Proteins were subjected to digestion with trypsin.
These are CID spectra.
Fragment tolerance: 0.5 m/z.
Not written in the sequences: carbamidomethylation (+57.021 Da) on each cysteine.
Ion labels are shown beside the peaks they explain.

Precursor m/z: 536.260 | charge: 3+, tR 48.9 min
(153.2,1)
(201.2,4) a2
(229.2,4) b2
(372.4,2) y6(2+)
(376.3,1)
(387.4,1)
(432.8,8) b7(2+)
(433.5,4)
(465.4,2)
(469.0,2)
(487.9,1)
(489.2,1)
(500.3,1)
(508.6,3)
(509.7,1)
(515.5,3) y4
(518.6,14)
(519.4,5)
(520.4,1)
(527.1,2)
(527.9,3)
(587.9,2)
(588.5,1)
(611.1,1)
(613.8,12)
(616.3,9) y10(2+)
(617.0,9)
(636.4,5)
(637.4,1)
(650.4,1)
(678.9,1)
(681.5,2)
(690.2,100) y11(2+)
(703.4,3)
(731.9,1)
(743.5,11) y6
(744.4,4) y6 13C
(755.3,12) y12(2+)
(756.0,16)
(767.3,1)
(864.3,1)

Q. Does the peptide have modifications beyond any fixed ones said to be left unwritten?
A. The answer is no.

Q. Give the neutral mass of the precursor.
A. 1605.758 Da; that is (m/z − 1.00728) times 3.

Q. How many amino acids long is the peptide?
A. It has 13 residues.

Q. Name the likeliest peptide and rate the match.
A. PMFGCRDPMQVLR
Certainty: 99%

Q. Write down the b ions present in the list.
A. b2 and b7.

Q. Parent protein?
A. Ribulose bisphosphate carboxylase small subunit, chloroplastic 1 (RBCS1, P00873), residues 124 to 136 (shared; other genes: 1).